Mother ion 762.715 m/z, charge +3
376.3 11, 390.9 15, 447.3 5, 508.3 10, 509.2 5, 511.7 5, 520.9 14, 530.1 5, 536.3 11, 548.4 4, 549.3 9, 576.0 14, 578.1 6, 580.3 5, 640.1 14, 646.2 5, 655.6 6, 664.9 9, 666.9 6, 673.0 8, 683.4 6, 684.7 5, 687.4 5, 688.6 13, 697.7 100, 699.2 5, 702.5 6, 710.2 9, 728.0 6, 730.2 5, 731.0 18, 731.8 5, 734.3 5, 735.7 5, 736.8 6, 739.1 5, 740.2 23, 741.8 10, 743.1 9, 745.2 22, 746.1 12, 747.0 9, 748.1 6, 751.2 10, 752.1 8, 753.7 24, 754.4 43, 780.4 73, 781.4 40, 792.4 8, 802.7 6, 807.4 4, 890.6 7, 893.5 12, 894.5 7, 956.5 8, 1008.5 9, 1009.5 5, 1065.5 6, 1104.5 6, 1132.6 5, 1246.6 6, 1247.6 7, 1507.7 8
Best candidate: [TMT6plex]-YN[Deamidated]FHGTAEQDLPFC[Carbamidomethyl]K[TMT6plex] - probable, 95%
Mods: a TMT 6/10/11-plex tag on the N-terminus, deamidation on N2, carbamidomethylation on C14 and a TMT 6/10/11-plex tag on K15 | Molecular formula: C98[13C]8H154N22[15N]2O30S | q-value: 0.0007 | Protein's organism: Homo sapiens | Stretches of unproven order: Y1-N2, F3-H4, G5-E8
Marked peaks:
697.7  b10++
780.4  y4
781.4  y4 isotope
753.7  b11++
390.9  y4++
640.1  b9++
576.0  b8++
893.5  y5
536.3  y2
376.3  y1
508.3  b2
1008.5  y6
792.4  b4
894.5  y5 isotope
683.4  y3
1009.5  y6 isotope
447.3  y5++
1132.6  b8-H2O
807.4  y12-H2O++

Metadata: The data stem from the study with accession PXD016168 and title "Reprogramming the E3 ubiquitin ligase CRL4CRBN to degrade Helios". Species sampled: Homo sapiens. Sample details: run type: fraction series; strain: Jurkat; material: cells; health: T-cell acute lymphoblastic leukemia cell line; time: 4 hours; tmt channels: vehicle (DMSO) x3, ALV1 1 µM, ALV2 1 µM; fraction: 3. Cleavage enzyme: trypsin. Precursors were fragmented using CID; instrument: Orbitrap Fusion Lumos. Expect fragment mass errors of up to 0.5 m/z.